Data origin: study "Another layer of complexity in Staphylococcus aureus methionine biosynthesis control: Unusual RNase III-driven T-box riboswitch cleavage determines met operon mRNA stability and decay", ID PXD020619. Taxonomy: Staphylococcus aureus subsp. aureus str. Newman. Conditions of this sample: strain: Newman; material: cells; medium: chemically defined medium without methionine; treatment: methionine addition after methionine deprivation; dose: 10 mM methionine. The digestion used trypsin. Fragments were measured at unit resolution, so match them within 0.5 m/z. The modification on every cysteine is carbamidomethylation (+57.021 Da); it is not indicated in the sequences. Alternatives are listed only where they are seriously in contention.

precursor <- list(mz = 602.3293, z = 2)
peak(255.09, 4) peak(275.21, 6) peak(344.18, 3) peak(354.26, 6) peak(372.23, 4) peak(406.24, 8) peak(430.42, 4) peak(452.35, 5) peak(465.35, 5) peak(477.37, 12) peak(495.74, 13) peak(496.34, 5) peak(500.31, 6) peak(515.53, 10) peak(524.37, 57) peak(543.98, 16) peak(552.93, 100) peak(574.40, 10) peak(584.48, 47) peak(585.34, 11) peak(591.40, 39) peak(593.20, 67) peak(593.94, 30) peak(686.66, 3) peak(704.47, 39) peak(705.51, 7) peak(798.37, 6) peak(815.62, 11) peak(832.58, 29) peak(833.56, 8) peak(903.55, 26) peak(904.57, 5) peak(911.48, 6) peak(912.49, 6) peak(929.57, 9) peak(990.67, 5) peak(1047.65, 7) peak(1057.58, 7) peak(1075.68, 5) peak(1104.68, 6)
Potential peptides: {"VGGSAQINAMKK": "99%"}
PTMs: none; Elemental formula: C50H90N16O16S; Calculated monoisotopic mass: 1202.6441 Da; Error: -0.1 ppm; Organism: Staphylococcus aureus; Observed mass: 1202.644 Da
Marked peaks: 275.21 y(2), 344.18 a(5), 354.26 b(5)-H2O, 372.23 b(5), 406.24 y(3), 452.35 y(8) 2+, 477.37 y(4), 495.74 y(9) 2+, 500.31 b(6), 515.53 y(10)-H2O 2+, 524.37 y(10) 2+, 543.98 y(11)-H2O 2+, 552.93 y(11) 2+, 574.40 y(5)-NH3, 591.40 y(5), 593.20 prec-H2O 2+, 704.47 y(6), 705.51 y(6) M+1, 798.37 b(9), 832.58 y(7), 833.56 y(7) M+1, 903.55 y(8), 904.57 y(8) M+1, 911.48 b(10)-H2O, 912.49 b(10)-NH3, 929.57 b(10), 990.67 y(9), 1047.65 y(10), 1057.58 b(11), 1104.68 y(11)